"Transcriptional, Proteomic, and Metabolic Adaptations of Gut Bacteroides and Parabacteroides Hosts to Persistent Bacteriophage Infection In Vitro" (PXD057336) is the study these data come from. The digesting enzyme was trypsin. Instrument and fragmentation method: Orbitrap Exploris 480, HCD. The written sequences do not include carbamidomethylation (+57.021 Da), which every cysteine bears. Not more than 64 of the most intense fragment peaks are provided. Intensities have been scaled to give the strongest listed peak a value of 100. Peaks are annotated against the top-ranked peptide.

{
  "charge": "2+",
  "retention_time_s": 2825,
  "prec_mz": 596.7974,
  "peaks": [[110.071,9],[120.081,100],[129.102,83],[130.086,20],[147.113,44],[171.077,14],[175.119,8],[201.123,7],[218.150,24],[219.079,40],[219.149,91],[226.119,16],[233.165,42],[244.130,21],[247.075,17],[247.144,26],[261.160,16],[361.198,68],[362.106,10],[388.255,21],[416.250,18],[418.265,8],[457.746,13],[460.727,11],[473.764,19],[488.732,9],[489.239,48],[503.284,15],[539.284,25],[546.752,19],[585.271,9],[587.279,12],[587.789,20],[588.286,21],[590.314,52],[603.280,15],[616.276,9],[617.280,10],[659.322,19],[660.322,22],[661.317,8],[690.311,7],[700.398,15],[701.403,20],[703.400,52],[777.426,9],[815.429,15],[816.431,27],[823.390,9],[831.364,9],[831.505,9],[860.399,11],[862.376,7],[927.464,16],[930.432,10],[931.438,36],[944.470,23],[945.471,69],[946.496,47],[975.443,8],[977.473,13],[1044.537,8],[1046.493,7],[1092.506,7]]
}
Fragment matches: y1+ +K at 147.113 | y2+ +A at 218.150 | y4+ +GL at 388.255 | y5+ +N[Deamidated] at 503.284 | y6+ +S at 590.314 | y7+ +L at 703.400 | y8++ +K at 416.250 | y9++ +D at 473.764 | y10++ +M at 539.284 | b2+ +DM at 247.075 | b3+ +D at 362.106 | b5+ +KL at 603.280 | b6+ +S at 690.311 | b9+ +N[Deamidated]GL at 975.443 | b10+ +A at 1046.493 | y1-H2O+ at 129.102 | y1-NH3+ at 130.086 | y2-NH3+ at 201.123 | b5-H2O+ at 585.271 | a2+ at 219.079 | p-H2O++ at 587.789 | p-NH3++ at 588.286
Best hit: DMDKLSN[Deamidated]GLAK
Probability correct: 0.99
Theoretical neutral mass: 1191.5805 Da; Precursor error: -0.2 ppm; Bonds covered: 9 of 10; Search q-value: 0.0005; Neutral mass: 1191.580 Da; Residues the ladder does not order: G8-L9